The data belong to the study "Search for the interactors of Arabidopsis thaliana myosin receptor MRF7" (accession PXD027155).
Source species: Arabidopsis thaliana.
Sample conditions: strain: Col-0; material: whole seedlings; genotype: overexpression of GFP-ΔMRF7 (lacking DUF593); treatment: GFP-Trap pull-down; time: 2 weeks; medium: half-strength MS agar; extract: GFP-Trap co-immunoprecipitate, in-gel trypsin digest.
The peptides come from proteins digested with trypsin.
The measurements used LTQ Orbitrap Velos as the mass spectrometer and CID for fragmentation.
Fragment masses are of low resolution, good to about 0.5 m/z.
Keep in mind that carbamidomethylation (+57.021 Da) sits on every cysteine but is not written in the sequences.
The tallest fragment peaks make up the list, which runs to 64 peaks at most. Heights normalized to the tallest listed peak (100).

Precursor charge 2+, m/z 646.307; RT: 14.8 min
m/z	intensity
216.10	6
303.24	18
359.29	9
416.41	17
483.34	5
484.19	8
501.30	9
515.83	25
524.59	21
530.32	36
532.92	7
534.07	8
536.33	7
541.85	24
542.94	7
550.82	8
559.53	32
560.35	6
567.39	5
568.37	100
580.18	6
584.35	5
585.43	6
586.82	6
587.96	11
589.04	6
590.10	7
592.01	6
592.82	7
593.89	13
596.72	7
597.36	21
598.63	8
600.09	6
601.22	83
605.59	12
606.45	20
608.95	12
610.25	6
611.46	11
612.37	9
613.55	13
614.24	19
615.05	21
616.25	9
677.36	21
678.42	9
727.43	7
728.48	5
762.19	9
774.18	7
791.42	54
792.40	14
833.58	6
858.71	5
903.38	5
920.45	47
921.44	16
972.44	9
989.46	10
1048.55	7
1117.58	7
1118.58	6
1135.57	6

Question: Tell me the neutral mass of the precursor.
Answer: 1290.599 Da; that is (m/z − 1.00728) times 2.

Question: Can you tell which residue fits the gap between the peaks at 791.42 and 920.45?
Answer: Gap 129.03: glutamate (E), residue mass 129.04.

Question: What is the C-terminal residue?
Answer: Arginine, written R.

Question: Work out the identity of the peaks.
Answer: y2 +QR at 303.24, y3 +L at 416.41, y4 +N at 530.32, y5 +M[+15.9949] at 677.36, y6 +N at 791.42, y7 +E at 920.45, y8 +Q at 1048.55, y9 +S at 1135.57, y9++ at 568.37, b5 at 501.30, b7 +NM[+15.9949] at 762.19, b9 +NL at 989.46, y7-NH3 at 903.38, y8-H2O++ at 515.83, y10-H2O++ at 608.95, b5-H2O at 483.34, b5-NH3 at 484.19, b6-H2O at 597.36, b9-NH3 at 972.44, a3 at 216.10, y5 isotope at 678.42, y6 isotope at 792.40, y7 isotope at 921.44

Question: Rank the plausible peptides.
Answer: GVSQENM[+15.9949]NLQR
ID confidence: almost certain, 99%

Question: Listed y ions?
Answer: y2, y3, y4, y5, y6, y7, y8 and y9.